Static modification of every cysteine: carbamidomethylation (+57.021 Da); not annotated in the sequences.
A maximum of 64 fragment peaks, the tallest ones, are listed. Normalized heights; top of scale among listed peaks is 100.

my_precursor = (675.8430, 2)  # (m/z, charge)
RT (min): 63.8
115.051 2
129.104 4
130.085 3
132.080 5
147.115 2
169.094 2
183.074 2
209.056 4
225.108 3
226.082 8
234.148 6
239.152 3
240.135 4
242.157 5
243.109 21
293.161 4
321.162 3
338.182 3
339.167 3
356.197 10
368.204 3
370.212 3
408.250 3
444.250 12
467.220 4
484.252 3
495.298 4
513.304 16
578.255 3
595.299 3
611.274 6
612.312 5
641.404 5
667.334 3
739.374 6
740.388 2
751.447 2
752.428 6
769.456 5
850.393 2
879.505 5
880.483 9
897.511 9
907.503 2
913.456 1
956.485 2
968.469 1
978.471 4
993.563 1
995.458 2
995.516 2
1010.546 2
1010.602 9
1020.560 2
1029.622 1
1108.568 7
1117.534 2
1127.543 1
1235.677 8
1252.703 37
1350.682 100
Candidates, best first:
- NQLQQKPS[+79.9663]LSK: 90%
- NQLQQKPSLS[+79.9663]K: 5%
Modified residues: phosphorylation on S8; Theoretical neutral mass: 1349.6704 Da; Precursor mass error: +0.8 ppm; Neutral mass: 1349.671 Da
Annotated peaks for the first candidate:
y_1: 147.115
y_2: 234.148
y_5: 611.274
y_6: 739.374
y_9: 1108.568
b_2: 243.109
b_3: 356.197
b_4: 484.252
b_5: 612.312
b_9: 1117.534
y_1-H2O: 129.104
y_1-NH3: 130.085
y_5-H3PO4: 513.304
y_6-H3PO4: 641.404
y_7-H3PO4: 769.456
y_7-NH3: 850.393
y_8-H3PO4: 897.511
y_8-NH3: 978.471
y_9-H3PO4: 1010.602
b_2-NH3: 226.082
b_3-H2O: 338.182
b_3-NH3: 339.167
b_4-NH3: 467.220
precursor-NH3++: 667.334
precursor: 1350.682

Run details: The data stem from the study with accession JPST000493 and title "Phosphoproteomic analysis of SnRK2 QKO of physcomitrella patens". Sample details: organism: Physcomitrella patens. Proteins were digested with trypsin. Measured on TripleTOF 5600.